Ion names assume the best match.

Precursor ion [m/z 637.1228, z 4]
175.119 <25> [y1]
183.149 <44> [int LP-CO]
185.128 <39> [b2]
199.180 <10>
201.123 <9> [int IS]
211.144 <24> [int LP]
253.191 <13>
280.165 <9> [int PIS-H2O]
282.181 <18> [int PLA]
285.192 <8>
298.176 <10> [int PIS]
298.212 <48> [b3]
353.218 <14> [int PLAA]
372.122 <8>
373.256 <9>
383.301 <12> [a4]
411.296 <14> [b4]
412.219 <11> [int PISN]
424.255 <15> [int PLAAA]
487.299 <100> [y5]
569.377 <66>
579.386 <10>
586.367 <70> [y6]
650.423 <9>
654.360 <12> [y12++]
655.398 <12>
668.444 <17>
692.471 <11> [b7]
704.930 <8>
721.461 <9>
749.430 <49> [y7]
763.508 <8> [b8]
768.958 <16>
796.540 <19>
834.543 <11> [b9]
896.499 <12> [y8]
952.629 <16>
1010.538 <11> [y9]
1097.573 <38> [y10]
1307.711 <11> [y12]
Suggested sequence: LALLPLAAAFSVAPISNFYVGAIAR
Assignment confidence: probable
Lower-ranked matches: none in contention
Mods: none
Chemical formula: C122H193N29O30
Calculated monoisotopic mass: 2544.4468 Da
Share of listed intensity explained: 73%
Cleavages seen: 14 of 24
Protein: Cytidine deaminase (cdd, B6EMI3)
Residues: 61-85
Taxon: Aliivibrio salmonicida
Measured neutral mass: 2544.462 Da
Residues whose order the peaks leave open: L1-A2, P5-A7, F10-A13, P14-I15, G21-A24

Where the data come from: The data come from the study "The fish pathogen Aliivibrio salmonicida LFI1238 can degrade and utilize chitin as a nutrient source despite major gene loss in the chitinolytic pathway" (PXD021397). The sample was obtained from Aliivibrio salmonicida LFI1238. Conditions of this sample: strain: LFI1238; medium: minimal medium with 1% beta-chitin as sole carbon source; time: mid-exponential phase. The protease used was trypsin. Precursors were fragmented using HCD; instrument: Q Exactive.